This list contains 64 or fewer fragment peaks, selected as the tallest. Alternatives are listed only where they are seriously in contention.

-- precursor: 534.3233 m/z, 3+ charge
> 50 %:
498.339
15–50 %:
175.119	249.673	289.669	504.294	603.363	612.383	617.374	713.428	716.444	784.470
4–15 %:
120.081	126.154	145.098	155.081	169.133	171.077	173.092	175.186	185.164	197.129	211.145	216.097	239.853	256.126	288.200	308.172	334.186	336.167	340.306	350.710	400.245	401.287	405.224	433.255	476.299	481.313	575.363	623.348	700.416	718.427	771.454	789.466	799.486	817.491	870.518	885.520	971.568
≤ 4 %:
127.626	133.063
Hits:
#1 VPVHAVLTATNPLIR | 99%
Chemical formula: C73H125N21O19; Precursor mass error: +1.3 ppm; Explained intensity: 81%; Bonds covered: 12 of 14; Protein: UPF0759 protein YecE (yecE, Q8XCI6); Taxon: Escherichia coli; Observed mass: 1599.948 Da; Order not shown by the fragments: V1-P2, V3-H4
Interpreted peaks: 145.098 is int. TA-CO, 155.081 is int. TA-H2O, 169.133 is a2, 173.092 is int. TA, 175.119 is y1, 197.129 is b2, 211.145 is int. PL, 216.097 is int. TN, 249.673 is y4 2+, 288.200 is y2, 308.172 is int. VHA, 334.186 is int. PVH, 400.245 is b8-H2O 2+, 401.287 is y3, 405.224 is int. PVHA, 433.255 is b4, 476.299 is a5, 481.313 is y4-NH3, 498.339 is y4, 504.294 is b5, 575.363 is a6, 603.363 is b6, 612.383 is y5, 617.374 is int. PVHAVL, 713.428 is y6, 716.444 is b7, 784.470 is y7, 799.486 is b8-H2O, 817.491 is b8, 870.518 is b9-H2O, 885.520 is y8, 971.568 is b10-H2O

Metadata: Species in the dataset: Escherichia coli and Saccharomyces cerevisiae. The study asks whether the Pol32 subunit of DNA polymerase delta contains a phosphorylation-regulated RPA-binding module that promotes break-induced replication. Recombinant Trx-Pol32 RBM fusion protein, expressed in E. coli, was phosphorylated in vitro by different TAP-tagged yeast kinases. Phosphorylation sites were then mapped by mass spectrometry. Recorded for this sample: material: recombinant Trx-Pol32 RBM (aa 248-264) fusion protein expressed in E. coli; treatment: in vitro kinase reaction with TAP-tagged Rim11. Proteins were proteolysed with trypsin. Data were collected with HCD fragmentation on Orbitrap Exploris 480.